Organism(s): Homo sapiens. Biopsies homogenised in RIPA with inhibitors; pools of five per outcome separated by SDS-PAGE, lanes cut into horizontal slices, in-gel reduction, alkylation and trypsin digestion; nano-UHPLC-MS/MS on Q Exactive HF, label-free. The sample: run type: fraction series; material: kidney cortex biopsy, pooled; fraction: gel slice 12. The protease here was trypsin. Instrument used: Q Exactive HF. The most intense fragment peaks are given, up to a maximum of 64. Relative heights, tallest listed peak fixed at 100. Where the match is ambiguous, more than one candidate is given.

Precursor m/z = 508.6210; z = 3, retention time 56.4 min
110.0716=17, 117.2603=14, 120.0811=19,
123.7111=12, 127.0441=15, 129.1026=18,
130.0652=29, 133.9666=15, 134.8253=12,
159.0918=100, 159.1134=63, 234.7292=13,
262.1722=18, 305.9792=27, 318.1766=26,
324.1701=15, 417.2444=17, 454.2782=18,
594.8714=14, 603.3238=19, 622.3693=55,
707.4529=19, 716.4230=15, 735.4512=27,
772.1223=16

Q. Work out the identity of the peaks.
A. 318.18 = y3, 417.24 = y4, 603.32 = y5, 454.28 = b4, 622.37 = b6, 735.45 = b7, 129.10 = y1-H2O, 707.45 = a7, 159.09 = immonium W

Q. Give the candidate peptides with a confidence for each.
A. RLPSPALWWVNGK (prob. 99%)

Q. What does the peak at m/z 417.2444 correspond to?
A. m/z 417.2444 = y4; the last 4 residues (VNGK), charge 1+.